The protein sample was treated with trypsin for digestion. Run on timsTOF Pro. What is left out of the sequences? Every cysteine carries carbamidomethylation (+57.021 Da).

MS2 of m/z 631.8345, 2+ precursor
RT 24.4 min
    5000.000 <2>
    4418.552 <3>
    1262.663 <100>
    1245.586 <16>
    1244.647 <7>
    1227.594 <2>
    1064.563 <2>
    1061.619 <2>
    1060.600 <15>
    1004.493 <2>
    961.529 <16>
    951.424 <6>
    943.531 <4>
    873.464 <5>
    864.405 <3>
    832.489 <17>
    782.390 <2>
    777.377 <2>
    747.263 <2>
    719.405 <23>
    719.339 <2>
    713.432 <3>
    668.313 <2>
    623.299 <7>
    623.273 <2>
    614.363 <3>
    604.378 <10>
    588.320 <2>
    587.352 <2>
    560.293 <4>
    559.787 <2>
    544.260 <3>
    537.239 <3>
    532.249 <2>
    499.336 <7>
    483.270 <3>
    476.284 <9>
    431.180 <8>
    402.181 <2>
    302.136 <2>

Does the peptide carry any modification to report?
No modification to report.

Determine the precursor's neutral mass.
1261.654 Da, found by subtracting 1.00728 from the m/z and multiplying the difference by 2.

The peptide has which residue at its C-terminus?
The residue is arginine (R).

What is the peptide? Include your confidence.
SDVELDKSTLR, probability 0.99

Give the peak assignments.
302.136 [b3]; 431.180 [b4]; 476.284 [y4]; 544.260 [b5]; 587.352 [y5-17]; 588.320 [y10^2+]; 604.378 [y5]; 719.405 [y6]; 832.489 [y7]; 943.531 [y8-18]; 961.529 [y8]; 1060.600 [y9]; 1262.663 [prec]

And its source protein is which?
Rootletin-like protein (EDS130_LOCUS27565, A0A814ZHU5, Adineta ricciae), residues 367 to 377 (shared; other genes: 10).

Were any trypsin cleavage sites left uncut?
Missed after K7; count 1.

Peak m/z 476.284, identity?
Ion y4 is the peak at m/z 476.284: the last 4 residues (STLR), charge 1+.

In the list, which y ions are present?
y4, y5, y6, y7, y8, y9 and y10.